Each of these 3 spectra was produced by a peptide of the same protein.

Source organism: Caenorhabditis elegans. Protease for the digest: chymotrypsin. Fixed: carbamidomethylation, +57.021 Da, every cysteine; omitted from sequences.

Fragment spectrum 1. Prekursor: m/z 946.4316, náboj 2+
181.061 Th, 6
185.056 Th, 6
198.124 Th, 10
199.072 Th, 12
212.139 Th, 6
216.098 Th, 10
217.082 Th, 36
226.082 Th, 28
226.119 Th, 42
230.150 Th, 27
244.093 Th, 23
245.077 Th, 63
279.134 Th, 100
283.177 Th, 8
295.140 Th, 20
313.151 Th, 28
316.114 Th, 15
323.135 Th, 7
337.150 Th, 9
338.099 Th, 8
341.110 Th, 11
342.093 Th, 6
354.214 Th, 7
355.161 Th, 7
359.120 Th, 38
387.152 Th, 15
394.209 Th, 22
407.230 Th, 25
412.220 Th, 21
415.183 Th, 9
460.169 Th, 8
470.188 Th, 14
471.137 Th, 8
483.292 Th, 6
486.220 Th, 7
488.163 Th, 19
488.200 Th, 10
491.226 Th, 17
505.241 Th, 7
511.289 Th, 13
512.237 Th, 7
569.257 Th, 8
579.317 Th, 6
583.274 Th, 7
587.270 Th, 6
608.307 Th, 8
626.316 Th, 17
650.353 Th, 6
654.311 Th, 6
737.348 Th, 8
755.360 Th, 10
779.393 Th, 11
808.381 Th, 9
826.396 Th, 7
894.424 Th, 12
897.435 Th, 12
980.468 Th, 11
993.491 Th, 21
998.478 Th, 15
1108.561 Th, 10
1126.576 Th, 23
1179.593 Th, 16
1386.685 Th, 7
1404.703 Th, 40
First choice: DENEPQSVVDEAATKPY
Estimated probability: 0.99
Assignments:
198.124 → internal PQ-CO
212.139 → internal TK-H2O
216.098 → internal QS
217.082 → a2
226.082 → internal EN-H2O
226.119 → internal PQ
230.150 → internal TK
244.093 → internal EN
245.077 → b2
279.134 → y2
295.140 → internal PQS-H2O
313.151 → internal PQS
316.114 → internal DEA
337.150 → internal EPQ-H2O
341.110 → b3-H2O
342.093 → b3-NH3
355.161 → internal EPQ
359.120 → b3
387.152 → internal DEAA
407.230 → y3
412.220 → internal PQSV
415.183 → internal VDEA
460.169 → a4
470.188 → internal ENEP
471.137 → b4-NH3
488.163 → b4
511.289 → internal PQSVV
579.317 → y5
626.316 → internal PQSVVD
650.353 → y6
779.393 → y7
894.424 → y8
993.491 → y9
1179.593 → y11
1386.685 → y13-H2O
1404.703 → y13

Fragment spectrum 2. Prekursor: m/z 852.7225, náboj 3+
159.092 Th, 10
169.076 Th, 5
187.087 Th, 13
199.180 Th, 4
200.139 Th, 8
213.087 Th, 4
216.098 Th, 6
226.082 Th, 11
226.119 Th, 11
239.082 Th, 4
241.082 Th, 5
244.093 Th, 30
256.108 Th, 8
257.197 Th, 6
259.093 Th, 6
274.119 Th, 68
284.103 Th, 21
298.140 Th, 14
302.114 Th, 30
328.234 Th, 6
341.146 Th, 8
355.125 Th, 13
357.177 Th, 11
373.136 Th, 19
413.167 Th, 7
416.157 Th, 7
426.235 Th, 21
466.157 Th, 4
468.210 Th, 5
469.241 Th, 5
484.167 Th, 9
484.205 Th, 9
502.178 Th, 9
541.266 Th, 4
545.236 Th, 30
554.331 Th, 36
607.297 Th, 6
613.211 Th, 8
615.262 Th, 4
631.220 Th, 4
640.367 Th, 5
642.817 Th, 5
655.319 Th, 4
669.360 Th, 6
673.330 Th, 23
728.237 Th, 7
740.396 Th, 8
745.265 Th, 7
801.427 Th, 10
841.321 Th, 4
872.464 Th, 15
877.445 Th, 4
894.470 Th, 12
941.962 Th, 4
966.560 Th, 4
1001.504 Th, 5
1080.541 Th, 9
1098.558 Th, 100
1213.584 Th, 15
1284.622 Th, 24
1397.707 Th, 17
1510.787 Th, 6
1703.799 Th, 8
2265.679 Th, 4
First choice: DWNEEENELIADPEAKKPQDW
Estimated probability: 0.99
Assignments:
159.092 → Imm-W
187.087 → y1-H2O
200.139 → internal AK
213.087 → internal DP
216.098 → internal NE-CO
226.082 → internal NE-H2O
226.119 → internal PQ
241.082 → internal EE-H2O
244.093 → internal NE
257.197 → internal KK
259.093 → internal EE
274.119 → a2
284.103 → b2-H2O
298.140 → internal PEA
302.114 → b2
328.234 → internal AKK
341.146 → internal PQD
355.125 → internal NEE-H2O
357.177 → internal NEL
373.136 → internal NEE
413.167 → internal ADPE
416.157 → b3
426.235 → internal PEAK
469.241 → internal KPQD
502.178 → internal NEEE
541.266 → y9-NH3^2+
545.236 → y4
554.331 → internal PEAKK
607.297 → y10^2+
642.817 → y11^2+
655.319 → y5-H2O
673.330 → y5
801.427 → y6
872.464 → y7
877.445 → y15^2+
941.962 → y16^2+
1001.504 → y8
1080.541 → y9-H2O
1098.558 → y9
1213.584 → y10
1284.622 → y11
1397.707 → y12
1510.787 → y13

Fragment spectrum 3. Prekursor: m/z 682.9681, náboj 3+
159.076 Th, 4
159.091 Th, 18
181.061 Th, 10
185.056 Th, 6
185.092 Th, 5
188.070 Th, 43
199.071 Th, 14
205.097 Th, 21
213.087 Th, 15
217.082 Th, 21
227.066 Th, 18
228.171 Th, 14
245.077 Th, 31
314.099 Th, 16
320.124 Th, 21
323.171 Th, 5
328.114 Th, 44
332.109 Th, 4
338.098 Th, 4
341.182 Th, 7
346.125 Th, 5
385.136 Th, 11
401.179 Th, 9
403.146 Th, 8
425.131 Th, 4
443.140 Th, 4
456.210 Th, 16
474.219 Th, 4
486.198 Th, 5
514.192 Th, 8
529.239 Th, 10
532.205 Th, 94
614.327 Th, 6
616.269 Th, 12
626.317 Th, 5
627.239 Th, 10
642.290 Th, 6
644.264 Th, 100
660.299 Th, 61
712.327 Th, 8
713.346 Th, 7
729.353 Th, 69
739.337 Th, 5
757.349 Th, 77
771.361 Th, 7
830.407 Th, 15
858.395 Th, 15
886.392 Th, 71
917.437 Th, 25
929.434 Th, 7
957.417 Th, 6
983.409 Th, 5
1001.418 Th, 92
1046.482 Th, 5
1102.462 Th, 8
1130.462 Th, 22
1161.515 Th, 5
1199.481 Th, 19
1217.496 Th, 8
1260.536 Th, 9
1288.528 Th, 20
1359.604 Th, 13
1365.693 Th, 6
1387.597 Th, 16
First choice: DERENIEDESAVKPDDW
Estimated probability: 0.99
Assignments:
159.076 → internal SA
159.091 → Imm-W
185.092 → internal PD-CO
205.097 → y1
213.087 → internal PD
217.082 → a2
227.066 → b2-H2O
228.171 → internal VK
245.077 → b2
314.099 → internal DES-H2O
320.124 → y2
328.114 → internal PDD
332.109 → internal DES
341.182 → internal KPD
401.179 → b3
403.146 → internal DESA
456.210 → internal KPDD
514.192 → y4-H2O
529.239 → internal EREN
532.205 → y4
616.269 → a5
627.239 → b5-NH3
642.290 → y5-H2O
644.264 → b5
660.299 → y5
729.353 → a6
739.337 → b6-H2O
757.349 → b6
830.407 → y7
858.395 → a7
886.392 → b7
917.437 → y8
983.409 → b8-H2O
1001.418 → b8
1046.482 → y9
1102.462 → a9
1130.462 → b9
1161.515 → y10
1199.481 → b10-H2O
1217.496 → b10
1260.536 → a11
1288.528 → b11
1359.604 → a12
1387.597 → b12

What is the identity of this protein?
Calnexin (cnx-1, P34652).

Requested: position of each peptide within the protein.
DERENIEDESAVKPDDW (280-296), DENEPQSVVDEAATKPY (297-313), DWNEEENELIADPEAKKPQDW (314-334).

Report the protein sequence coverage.
55 of the 619 residues, or 9%.